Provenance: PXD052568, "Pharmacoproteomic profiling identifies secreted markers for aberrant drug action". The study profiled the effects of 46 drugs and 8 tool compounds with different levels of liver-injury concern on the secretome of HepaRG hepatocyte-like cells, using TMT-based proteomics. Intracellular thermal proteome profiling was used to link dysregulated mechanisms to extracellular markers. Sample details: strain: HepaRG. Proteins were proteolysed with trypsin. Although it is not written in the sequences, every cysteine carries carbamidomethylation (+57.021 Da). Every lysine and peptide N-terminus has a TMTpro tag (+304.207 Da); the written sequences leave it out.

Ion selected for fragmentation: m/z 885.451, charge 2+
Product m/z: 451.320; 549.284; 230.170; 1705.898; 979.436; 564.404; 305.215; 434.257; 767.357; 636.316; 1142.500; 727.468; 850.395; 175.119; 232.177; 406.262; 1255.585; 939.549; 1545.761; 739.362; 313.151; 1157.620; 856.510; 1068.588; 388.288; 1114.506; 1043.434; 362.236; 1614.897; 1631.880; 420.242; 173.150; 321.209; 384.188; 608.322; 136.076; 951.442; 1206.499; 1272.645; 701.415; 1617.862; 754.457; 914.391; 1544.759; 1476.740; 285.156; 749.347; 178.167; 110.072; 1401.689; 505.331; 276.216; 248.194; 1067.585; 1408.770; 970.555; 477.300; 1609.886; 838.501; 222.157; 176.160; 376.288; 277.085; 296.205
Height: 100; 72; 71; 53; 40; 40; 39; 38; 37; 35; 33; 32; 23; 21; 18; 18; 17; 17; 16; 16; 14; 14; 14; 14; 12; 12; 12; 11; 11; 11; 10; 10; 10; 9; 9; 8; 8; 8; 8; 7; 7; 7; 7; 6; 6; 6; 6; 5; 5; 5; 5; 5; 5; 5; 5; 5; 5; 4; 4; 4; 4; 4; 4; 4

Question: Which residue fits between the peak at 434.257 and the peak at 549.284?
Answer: Spacing 115.027 -> aspartate (D), residue mass 115.027.

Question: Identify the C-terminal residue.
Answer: K, that is, lysine.

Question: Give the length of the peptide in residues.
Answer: Length: 9 residues.

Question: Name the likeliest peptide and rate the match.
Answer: EDSMM[+15.9949]EYLK (99%)

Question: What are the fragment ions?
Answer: [(136.076, "imm. Y"), (277.085, "int M[+15.9949]E"), (305.215, "cleaved tag"), (406.262, "a1"), (420.242, "y4-NH3^2"), (434.257, "b1"), (451.320, "y1"), (549.284, "b2"), (564.404, "y2"), (608.322, "a3"), (636.316, "b3"), (727.468, "y3"), (739.362, "a4"), (749.347, "b4-H2O"), (767.357, "b4"), (838.501, "y4-H2O"), (850.395, "b5-CH4SO"), (856.510, "y4"), (914.391, "b5"), (939.549, "y5-CH4SO"), (979.436, "b6-CH4SO"), (1043.434, "b6"), (1142.500, "b7-CH4SO"), (1157.620, "y7-CH4SO"), (1206.499, "b7"), (1255.585, "b8-CH4SO"), (1272.645, "y8-CH4SO")]